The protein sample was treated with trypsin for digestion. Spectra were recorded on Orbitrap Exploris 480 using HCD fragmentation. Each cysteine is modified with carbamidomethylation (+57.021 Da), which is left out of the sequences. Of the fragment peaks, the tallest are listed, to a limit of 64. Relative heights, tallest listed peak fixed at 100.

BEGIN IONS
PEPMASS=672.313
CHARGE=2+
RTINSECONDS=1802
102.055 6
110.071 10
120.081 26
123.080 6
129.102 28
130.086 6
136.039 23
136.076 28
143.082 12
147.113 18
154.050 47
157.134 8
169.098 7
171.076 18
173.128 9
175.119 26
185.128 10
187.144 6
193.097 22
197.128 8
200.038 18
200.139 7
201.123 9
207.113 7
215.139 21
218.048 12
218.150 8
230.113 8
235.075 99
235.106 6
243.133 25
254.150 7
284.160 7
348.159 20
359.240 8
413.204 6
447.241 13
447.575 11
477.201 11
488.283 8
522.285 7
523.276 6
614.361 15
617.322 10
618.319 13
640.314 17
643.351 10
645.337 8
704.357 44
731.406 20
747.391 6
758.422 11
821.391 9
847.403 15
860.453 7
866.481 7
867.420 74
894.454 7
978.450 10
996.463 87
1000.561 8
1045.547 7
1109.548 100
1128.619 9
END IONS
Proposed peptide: SM(ox)IEYSEEALR - high
Mods: oxidation on M2
Monoisotopic mass: 1342.6075 Da
Cleavages seen: 8 of 10
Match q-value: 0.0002
Taxon: Streptomyces albidoflavus
Precursor neutral mass: 1342.611 Da
Ions assigned: imm(E) 102.06, imm(Y) 136.08, AL-28 internal 157.13, b2-64 171.08, y1 175.12, AL internal 185.13, IE-28 internal 215.14, b2 235.08, IE internal 243.13, b3-64 284.16, b3 348.16, y3 359.24, b4-64 413.20, b4 477.20, y4 488.28, y5 617.32, parent-64^2 640.31, y6 704.36, y7 867.42, y8-18 978.45, y8 996.46, y9 1109.55